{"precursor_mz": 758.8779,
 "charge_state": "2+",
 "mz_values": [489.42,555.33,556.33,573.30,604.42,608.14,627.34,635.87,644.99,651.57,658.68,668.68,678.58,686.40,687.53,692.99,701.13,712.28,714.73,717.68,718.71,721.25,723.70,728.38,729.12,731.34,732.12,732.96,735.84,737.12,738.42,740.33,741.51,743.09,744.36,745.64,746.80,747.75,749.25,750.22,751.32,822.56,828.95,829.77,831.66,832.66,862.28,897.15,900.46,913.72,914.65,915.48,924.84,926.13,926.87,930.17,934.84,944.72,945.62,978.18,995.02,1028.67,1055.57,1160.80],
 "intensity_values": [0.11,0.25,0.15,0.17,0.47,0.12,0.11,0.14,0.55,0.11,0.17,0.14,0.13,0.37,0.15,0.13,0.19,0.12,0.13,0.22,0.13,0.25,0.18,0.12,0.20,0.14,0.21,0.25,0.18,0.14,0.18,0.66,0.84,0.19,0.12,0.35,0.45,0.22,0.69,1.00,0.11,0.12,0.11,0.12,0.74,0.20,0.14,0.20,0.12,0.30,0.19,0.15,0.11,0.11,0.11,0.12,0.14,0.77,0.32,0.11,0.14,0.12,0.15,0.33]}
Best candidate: DLQSEINIDDVQK
P(correct): 99%
Competing matches: n/a
Theoretical neutral mass: 1515.7417 Da; Precursor error: -0.3 ppm; Explained intensity: 41%; Bonds covered: 7 of 12; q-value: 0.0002; Neutral mass: 1515.741 Da
Explained peaks: {"489.42": "y4", "555.33": "b5-H2O", "573.30": "b5", "604.42": "y5", "644.99": "y11²⁺", "686.40": "b6", "687.53": "b6+i", "717.68": "y6", "718.71": "y6+i", "750.22": "p-H2O²⁺", "831.66": "y7", "832.66": "y7+i", "913.72": "b8", "914.65": "b8+i", "944.72": "y8", "945.62": "y8+i", "1028.67": "b9", "1160.80": "y10"}

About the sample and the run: The sample comes from Selaginella moellendorffii. Proteins were subjected to digestion with trypsin. Note that the instrument was Orbitrap Fusion Lumos. MS2 resolution: low (0.5 m/z tolerance).